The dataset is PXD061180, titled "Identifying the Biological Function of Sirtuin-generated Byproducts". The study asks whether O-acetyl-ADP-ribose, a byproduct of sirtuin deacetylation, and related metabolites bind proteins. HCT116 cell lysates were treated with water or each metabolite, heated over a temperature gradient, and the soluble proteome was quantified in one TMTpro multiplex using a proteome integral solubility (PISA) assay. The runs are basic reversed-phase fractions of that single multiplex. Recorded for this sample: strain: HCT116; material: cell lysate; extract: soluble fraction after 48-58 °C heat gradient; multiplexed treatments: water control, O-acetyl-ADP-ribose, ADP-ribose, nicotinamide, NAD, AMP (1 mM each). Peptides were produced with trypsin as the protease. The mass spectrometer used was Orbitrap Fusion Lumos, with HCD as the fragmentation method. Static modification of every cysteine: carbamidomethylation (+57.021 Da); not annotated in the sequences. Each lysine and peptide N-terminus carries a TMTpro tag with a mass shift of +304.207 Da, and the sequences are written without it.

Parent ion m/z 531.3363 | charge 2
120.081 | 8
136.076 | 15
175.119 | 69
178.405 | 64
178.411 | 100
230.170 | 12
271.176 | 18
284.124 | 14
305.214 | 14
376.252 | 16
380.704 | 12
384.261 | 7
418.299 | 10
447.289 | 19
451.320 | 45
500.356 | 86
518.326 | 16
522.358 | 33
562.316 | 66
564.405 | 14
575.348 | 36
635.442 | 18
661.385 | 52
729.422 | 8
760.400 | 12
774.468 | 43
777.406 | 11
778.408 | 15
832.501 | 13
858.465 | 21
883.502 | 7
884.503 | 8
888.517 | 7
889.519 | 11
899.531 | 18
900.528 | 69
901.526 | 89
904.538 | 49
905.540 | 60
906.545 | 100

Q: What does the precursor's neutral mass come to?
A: Take the m/z, subtract 1.00728, multiply what remains by 2, and you get 1060.658 Da.

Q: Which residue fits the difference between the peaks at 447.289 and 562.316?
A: A residue mass of 115.027, that of aspartate (D), matches the observed gap of 115.027.

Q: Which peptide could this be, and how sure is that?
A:
#1 AADVLLR [99%]

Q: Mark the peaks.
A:
  175.119 y1
  500.356 y4
  376.252 b1
  447.289 b2
  562.316 b3
  661.385 b4
  774.468 b5
  271.176 y2-NH3
  384.261 y3-NH3
  305.214 intact tag

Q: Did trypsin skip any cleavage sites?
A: Missed sites: 0.

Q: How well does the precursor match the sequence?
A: Calc. m/z 531.3355, error +1.4 ppm.

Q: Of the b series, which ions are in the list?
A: b1, b2, b3, b4 and b5.

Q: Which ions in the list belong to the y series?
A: y1 and y4.